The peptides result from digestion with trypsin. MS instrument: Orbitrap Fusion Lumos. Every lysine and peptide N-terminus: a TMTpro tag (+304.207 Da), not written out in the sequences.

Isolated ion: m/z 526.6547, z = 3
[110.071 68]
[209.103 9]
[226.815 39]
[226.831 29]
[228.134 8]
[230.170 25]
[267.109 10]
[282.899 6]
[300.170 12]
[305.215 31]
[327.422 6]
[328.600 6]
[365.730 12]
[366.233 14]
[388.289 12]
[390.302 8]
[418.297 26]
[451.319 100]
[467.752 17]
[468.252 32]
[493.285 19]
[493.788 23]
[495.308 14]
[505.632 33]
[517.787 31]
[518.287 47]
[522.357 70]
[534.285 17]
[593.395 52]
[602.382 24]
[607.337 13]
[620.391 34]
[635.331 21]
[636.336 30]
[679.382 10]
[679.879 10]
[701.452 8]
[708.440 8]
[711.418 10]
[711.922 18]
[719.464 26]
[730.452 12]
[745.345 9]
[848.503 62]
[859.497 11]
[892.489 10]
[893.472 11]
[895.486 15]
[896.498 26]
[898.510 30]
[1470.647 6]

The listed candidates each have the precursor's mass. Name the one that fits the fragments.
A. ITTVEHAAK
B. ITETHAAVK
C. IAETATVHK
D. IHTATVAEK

Candidate A: ITTVEHAAK. Matched b and y ion counts: 11 for A, 2 for B, 2 for C and 2 for D.

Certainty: 0.99
Marked peaks: 451.319 -> y1, 522.357 -> y2, 110.071 -> H immonium, 848.503 -> b5, 593.395 -> y3, 620.391 -> b3, 305.215 -> tag ion, 418.297 -> b1, 719.464 -> b4, 602.382 -> b3-H2O, 493.788 -> b6²⁺+i, 493.285 -> b6²⁺, 730.452 -> y4, 365.730 -> y4²⁺, 859.497 -> y5, 267.109 -> int EH, 209.103 -> int HA, 390.302 -> a1, 701.452 -> b4-H2O